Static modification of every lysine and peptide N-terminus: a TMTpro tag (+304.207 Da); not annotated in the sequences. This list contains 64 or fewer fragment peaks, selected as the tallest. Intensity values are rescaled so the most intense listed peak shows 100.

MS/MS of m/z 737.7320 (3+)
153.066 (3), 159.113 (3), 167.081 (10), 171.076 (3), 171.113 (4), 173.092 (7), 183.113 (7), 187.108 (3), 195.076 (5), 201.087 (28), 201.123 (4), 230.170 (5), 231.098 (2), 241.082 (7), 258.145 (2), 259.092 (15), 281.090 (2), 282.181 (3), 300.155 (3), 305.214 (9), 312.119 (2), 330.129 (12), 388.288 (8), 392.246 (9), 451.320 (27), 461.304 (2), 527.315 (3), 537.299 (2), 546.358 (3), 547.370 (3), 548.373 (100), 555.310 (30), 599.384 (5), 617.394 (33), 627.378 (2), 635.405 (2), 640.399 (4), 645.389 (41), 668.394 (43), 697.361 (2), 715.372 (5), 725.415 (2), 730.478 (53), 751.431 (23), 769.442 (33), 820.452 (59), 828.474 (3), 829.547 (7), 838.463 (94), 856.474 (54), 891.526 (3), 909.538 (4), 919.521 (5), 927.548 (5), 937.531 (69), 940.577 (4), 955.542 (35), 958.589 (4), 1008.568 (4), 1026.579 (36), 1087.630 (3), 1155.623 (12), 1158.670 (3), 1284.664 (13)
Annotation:
ion	m/z
int(SV-CO)	159.113
int(VA)	171.113
int(AE-CO)	173.092
int(SV)	187.108
int(AE)	201.087
int(EE-CO)	231.098
int(EE-H2O)	241.082
int(SVA)	258.145
int(EE)	259.092
int(LS[+79.9663])	281.090
int(VAE)	300.155
intact tag	305.214
int(AEE-H2O)	312.119
int(AEE)	330.129
b1	392.246
y1	451.320
a2	527.315
b2-H2O	537.299
y2	548.373
b2	555.310
y3-H3PO4	617.394
a3	640.399
b3	668.394
y3-H2O	697.361
y3	715.372
y4-H3PO4	730.478
b4-H2O	751.431
b4	769.442
a5	828.474
y5-H3PO4	829.547
b5-H2O	838.463
b5	856.474
a6	927.548
b6-H2O	937.531
b6	955.542
y6-H3PO4	958.589
b7-H2O	1008.568
b7	1026.579
y7-H3PO4	1087.630
b8	1155.623
y8-H3PO4	1158.670
b9	1284.664
Top candidate: SYLTSVAEEVLS[+79.9663]PK
ID confidence: 99%
Modifications: phosphorylation on S12 | Theoretical neutral mass: 2210.1733 Da | Error: +0.4 ppm | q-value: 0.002 | Protein: Titin (TTN, Q8WZ42) | Position in protein: 3907-3920 | Organism: Homo sapiens | Observed mass: 2210.174 Da | Order taken from the database: V10-L11

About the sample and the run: The sample comes from Homo sapiens. Sample conditions: material: left ventricular myocardium. Enzyme used for proteolysis: trypsin. The data come from Q Exactive HF-X. The software merged each recognised isotope cluster into one peak at charge 1.